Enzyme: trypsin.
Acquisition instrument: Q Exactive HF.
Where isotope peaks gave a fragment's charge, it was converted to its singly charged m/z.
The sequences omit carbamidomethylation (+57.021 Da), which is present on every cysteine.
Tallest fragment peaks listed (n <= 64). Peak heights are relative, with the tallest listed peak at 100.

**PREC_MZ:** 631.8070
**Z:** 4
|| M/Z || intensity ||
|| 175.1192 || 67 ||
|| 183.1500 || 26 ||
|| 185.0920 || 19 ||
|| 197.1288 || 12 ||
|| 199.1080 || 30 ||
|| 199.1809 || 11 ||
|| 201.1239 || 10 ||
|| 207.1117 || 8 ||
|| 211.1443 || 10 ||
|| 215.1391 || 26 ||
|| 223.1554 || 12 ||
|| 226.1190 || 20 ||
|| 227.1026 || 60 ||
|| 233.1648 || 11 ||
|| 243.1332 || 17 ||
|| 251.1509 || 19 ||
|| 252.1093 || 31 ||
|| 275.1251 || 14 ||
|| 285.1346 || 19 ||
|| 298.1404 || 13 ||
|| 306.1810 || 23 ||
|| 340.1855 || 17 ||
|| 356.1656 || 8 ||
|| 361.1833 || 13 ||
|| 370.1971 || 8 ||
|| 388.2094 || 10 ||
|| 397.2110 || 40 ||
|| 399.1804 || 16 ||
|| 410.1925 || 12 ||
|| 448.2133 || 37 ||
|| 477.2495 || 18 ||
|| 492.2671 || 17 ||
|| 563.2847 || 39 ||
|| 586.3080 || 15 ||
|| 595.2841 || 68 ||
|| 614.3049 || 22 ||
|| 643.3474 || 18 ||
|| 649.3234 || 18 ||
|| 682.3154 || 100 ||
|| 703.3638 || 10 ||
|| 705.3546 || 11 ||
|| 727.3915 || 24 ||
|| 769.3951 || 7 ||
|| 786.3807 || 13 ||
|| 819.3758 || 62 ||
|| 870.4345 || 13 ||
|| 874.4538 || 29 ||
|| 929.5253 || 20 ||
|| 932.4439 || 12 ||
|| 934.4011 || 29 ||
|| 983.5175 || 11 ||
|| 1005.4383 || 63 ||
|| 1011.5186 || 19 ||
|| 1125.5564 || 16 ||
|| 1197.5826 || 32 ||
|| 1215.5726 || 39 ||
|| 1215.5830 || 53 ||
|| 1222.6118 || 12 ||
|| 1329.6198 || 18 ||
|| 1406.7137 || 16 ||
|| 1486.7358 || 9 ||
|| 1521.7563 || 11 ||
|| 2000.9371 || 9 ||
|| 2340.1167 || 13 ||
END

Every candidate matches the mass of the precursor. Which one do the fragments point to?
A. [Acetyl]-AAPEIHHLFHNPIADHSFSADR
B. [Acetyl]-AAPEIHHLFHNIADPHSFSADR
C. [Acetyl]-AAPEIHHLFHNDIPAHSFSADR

A, which is [Acetyl]-AAPEIHHLFHNPIADHSFSADR.

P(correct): 99%
Ions assigned:
175.1192  y1
361.1833  y3
448.2133  y4
595.2841  y5
298.1404  y5 2+
682.3154  y6
819.3758  y7
410.1925  y7 2+
934.4011  y8
1005.4383  y9
1215.5726  y11
1329.6198  y12
932.4439  y16 2+
2000.9371  y17
705.3546  y18 3+
2340.1167  y20
185.0920  b2
1406.7137  b12
183.1500  int(PI-CO)
199.1080  int(PE-CO)
211.1443  int(PI)
215.1391  int(EI-CO)
223.1554  int(IH-CO)
227.1026  int(PE)
243.1332  int(EI)
251.1509  int(IH)
252.1093  int(HN)
275.1251  int(HH)
285.1346  int(FH)
340.1855  int(PEI)
388.2094  int(IHH)
397.2110  int(PIAD)
399.1804  int(FHN)
614.3049  int(PEIHH)
727.3915  int(PEIHHL)